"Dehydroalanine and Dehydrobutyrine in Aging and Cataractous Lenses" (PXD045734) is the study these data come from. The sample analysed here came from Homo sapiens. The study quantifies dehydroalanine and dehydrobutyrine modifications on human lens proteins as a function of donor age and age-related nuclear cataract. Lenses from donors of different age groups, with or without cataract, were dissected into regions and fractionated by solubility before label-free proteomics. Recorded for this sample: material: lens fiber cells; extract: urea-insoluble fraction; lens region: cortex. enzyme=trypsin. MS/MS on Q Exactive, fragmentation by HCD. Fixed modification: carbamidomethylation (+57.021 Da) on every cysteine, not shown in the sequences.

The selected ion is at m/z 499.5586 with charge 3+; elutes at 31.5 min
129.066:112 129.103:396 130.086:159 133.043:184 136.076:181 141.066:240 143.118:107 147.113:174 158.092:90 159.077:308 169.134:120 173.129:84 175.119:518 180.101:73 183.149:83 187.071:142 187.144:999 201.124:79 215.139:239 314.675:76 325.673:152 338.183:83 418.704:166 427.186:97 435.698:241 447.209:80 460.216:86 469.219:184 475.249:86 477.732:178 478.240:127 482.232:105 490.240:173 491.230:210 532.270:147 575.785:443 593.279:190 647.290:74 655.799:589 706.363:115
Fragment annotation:
y(1) 175.119
y(5)++ 325.673
y(7)++ 418.704
y(8)++ 475.249
y(9)++ 532.270
y(10)++ 575.785
y(11)++ 655.799
b(2) 187.071
y(1)-NH3 158.092
y(11)-NH3++ 647.290
a(2) 159.077
immonium C(cam) 133.043
Call: GECSNLADRGFDR (very high, 99%)
Mods: only the fixed ones; Molecular formula: C59H93N21O23S; Monoisotopic mass: 1495.6474 Da; Precursor error: +4.4 ppm; Cleavages seen: 7 of 12; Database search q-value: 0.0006; Observed mass: 1495.654 Da; Order not shown by the fragments: G1-E2, A7-D8, R9-D12